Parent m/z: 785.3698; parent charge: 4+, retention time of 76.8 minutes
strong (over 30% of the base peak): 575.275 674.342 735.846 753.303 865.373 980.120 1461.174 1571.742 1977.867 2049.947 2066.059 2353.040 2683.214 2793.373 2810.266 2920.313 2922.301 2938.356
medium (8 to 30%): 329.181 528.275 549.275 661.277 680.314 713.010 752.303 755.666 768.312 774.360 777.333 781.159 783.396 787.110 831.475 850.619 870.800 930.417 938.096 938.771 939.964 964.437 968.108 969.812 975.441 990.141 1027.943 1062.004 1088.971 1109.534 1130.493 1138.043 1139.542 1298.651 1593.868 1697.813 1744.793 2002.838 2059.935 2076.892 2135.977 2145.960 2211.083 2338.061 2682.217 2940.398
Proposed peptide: no peptide assigned
Observed mass: 3137.450 Da

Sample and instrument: Sampled organism(s): Homo sapiens. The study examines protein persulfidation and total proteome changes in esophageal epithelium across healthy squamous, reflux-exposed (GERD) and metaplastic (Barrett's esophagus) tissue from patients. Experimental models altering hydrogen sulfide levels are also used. Experimental condition: material: esophageal biopsy. The proteins underwent trypsin digestion. Recorded on timsTOF Pro 2.